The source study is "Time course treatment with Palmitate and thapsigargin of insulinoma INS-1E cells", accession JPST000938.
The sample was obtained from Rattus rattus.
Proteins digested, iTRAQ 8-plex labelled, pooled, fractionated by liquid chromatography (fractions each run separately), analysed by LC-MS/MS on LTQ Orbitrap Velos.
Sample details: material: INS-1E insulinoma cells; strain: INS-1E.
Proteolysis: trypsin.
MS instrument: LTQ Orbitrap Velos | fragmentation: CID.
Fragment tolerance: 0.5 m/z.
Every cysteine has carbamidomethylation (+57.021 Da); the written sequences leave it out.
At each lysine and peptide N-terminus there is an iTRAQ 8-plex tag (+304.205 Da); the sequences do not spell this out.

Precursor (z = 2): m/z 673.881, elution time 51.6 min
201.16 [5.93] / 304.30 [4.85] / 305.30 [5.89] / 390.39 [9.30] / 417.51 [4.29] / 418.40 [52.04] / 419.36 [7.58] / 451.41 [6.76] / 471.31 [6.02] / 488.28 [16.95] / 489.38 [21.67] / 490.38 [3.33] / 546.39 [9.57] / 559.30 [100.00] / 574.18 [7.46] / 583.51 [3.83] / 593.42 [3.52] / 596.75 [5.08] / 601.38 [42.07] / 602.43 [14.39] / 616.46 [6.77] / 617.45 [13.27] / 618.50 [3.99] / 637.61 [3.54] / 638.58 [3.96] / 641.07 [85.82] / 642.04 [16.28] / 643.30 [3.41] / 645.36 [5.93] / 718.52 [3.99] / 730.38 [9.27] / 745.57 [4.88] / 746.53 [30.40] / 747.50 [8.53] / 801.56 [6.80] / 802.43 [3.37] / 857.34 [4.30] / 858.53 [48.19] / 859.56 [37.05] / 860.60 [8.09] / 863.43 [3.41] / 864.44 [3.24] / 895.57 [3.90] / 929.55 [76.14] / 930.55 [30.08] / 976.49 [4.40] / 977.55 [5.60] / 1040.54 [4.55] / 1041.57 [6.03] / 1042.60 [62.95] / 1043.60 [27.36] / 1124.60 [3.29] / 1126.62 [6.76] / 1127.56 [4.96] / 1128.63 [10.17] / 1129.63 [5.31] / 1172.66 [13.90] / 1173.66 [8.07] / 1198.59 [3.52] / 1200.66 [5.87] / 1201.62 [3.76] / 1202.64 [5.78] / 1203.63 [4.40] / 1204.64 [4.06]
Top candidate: LAGAELPTDR [99%]
Formula: C51[13C]7H99N16[15N]O19 | Calculated mass: 1345.7508 Da | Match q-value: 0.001 | Precursor neutral mass: 1345.747 Da
Identified fragments: 488.28 (y4); 601.38 (y5); 730.38 (y6); 801.56 (y7); 858.53 (y8); 929.55 (y9); 418.40 (b1); 489.38 (b2); 546.39 (b3); 617.45 (b4); 746.53 (b5); 1172.66 (b9); 390.39 (a1); 718.52 (a5); 419.36 (b1 iso1); 490.38 (b2 iso1); 602.43 (y5 iso1); 618.50 (b4 iso1); 747.50 (b5 iso1); 802.43 (y7 iso1); 930.55 (y9 iso1); 1173.66 (b9 iso1)